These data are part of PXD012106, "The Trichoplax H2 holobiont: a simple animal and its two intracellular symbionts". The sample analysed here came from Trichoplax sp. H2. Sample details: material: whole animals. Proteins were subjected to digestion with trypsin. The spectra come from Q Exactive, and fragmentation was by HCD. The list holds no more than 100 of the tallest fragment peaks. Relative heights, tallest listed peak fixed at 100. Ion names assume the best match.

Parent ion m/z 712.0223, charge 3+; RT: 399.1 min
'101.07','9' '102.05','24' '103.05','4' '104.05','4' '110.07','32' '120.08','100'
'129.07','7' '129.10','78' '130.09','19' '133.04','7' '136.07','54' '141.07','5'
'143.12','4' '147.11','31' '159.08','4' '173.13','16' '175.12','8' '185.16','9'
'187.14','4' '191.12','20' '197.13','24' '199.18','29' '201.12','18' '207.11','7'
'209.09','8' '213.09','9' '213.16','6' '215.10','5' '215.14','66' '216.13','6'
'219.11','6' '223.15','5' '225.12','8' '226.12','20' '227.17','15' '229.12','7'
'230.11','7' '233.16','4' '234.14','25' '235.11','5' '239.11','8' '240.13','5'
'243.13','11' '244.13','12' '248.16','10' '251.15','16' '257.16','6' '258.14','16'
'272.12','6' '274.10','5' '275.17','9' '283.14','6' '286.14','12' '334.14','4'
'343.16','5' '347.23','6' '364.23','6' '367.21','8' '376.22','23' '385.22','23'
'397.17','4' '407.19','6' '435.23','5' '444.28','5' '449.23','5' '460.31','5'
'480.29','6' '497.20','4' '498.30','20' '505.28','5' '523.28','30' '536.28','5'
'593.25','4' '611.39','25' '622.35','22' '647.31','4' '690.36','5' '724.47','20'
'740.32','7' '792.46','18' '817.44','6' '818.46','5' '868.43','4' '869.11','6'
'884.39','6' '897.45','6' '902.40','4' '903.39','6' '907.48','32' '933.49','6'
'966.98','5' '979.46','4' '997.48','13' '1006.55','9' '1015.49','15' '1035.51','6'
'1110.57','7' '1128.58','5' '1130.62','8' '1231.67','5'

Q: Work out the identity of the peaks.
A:
* 147.11 = y(1) +K
* 248.16 = y(2) +T
* 385.22 = y(3) +H
* 498.30 = y(4) +L
* 611.39 = y(5) +I
* 724.47 = y(6) +I
* 1130.62 = y(10)
* 1231.67 = y(11) +T
* 244.13 = b(2) +DK
* 407.19 = b(3) +Y
* 593.25 = b(5) +GE
* 740.32 = b(6) +F
* 903.39 = b(7) +Y
* 129.10 = y(1)-18
* 130.09 = y(1)-17
* 367.21 = y(3)-18
* 480.29 = y(4)-18
* 226.12 = b(2)-18
* 216.13 = a(2)
* 274.10 = internal-TGD
* 334.14 = internal-GEF
* 364.23 = internal-ILH
* 497.20 = internal-YGEF
* 102.05 = E immonium
* 110.07 = H immonium
* 120.08 = F immonium
* 136.07 = Y immonium

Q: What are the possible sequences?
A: DKYGEFYTGDSFIILHTK (near certain, 99%)
Likely also present: LLGGTIDDTELVDGLVFTQK/3 at m/z 712.05, with b(2) 227.17, y(2) 275.17, y(3) 376.22, y(4) 523.28, y(5) 622.35, y(7) 792.46, y(8) 907.48, y(9) 1006.55, b(10) 1015.49, b(11) 1128.58